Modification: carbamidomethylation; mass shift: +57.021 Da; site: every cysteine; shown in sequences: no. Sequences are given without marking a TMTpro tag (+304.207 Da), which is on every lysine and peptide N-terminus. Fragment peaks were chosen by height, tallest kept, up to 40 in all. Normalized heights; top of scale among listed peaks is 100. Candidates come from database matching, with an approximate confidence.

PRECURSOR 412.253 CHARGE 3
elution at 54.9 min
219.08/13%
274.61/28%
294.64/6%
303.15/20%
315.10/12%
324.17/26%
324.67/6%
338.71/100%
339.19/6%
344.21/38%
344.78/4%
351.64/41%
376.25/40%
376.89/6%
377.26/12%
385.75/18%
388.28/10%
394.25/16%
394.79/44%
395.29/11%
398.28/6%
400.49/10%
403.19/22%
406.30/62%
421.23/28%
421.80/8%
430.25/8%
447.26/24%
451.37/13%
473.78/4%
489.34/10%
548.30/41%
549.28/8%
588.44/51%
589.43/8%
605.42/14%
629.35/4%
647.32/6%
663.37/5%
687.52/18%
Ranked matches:
#1 ALVVTASNR (near certain)
Modifications: only the fixed ones | Chemical formula: C47[13C]7H96N14[15N]2O16 | Backbone bonds with an ion: 5 of 8
Peak assignments:
* 447.26 = y4
* 548.30 = y5
* 274.61 = y5++
* 647.32 = y6
* 324.17 = y6++
* 489.34 = b2
* 588.44 = b3
* 687.52 = b4
* 344.21 = b4++
* 394.79 = b5++
* 473.78 = b7++
* 629.35 = y6-H2O
* 385.75 = b5-H2O++
* 376.25 = y3 or b1
* 421.23 = y8-H2O++ or b6-H2O++
* 406.30 = prec-H2O+++
* 549.28 = y5 isotope
* 589.43 = b3 isotope

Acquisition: Taxonomy: Streptomyces formicae. The sample: material: whole-cell biomass; medium: SFM agar; time: 5 days growth. The protease used was trypsin. Instrument = Orbitrap Eclipse; fragmentation = CID. Fragments were measured at unit resolution, so match them within 0.5 m/z.